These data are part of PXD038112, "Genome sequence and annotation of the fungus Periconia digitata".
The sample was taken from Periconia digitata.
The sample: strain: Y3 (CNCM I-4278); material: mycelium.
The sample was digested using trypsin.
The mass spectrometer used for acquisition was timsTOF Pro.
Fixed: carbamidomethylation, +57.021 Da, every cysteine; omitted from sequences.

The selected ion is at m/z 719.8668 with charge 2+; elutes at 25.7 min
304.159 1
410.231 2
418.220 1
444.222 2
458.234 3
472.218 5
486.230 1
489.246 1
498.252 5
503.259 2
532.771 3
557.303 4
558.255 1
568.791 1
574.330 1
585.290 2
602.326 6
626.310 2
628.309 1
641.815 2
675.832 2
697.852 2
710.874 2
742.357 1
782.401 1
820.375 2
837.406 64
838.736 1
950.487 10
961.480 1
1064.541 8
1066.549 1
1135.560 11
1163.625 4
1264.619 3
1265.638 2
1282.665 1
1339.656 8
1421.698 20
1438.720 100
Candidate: VGFANLPNQWHR (secure, 99%)
Chemical formula: C66H95N21O16
Calculated monoisotopic mass: 1437.7266 Da
Matched intensity: 82%
Source protein: Septin-type G domain-containing protein (PDIGIT_LOCUS218, A0A9W4TZ78)
Protein positions: 45-56
Taxon: Periconia digitata
Termini: one end was not made by the enzyme
Order not shown by the fragments: P7-N8, W10-H11
Peak annotations: b3 304.16, b5-NH3 472.22, b5 489.25, y3 498.25, y8++ 532.77, a6 574.33, b6-NH3 585.29, b6 602.33, y4 626.31, y10++ 641.82, precursor-H2O++ 710.87, y6-NH3 820.38, y6 837.41, y7 950.49, y8 1064.54, y9 1135.56, b11 1264.62, y10-NH3 1265.64, y10 1282.67, y11 1339.66, precursor 1438.72